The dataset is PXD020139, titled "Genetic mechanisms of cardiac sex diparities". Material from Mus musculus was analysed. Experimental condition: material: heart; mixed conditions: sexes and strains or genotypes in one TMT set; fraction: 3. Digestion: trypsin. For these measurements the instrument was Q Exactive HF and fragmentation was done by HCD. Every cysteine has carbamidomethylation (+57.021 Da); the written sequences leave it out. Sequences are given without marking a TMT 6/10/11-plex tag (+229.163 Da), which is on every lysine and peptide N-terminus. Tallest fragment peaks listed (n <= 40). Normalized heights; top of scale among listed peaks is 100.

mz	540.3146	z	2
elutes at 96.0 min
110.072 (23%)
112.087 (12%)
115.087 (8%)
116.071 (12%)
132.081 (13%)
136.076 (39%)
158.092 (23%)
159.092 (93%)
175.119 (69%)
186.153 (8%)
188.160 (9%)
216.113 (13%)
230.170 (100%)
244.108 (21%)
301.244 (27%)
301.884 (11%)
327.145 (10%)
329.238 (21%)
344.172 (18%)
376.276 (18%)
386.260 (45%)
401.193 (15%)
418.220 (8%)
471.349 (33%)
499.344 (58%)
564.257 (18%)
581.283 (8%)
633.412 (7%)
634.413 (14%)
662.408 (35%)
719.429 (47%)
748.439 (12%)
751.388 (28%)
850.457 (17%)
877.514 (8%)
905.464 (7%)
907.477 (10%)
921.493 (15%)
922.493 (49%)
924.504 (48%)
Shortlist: {"VGIYGWR": "very strong"}
Modified residues: only the fixed ones
Chemical formula: C49[13C]4H79N12[15N]O11
Calculated monoisotopic mass: 1078.6127 Da
Share of listed intensity explained: 72%
Residues the ladder does not order: none
Ions assigned:
175.119	y1
418.220	y3
581.283	y4
751.388	y6
329.238	b1
386.260	b2
499.344	b3
662.408	b4
719.429	b5
158.092	y1-NH3
344.172	y2-NH3
401.193	y3-NH3
564.257	y4-NH3
301.244	a1
471.349	a3
634.413	a4
216.113	internal GW-CO
244.108	internal GW
112.087	imm R-NH3
136.076	imm Y
159.092	imm W
230.170	whole tag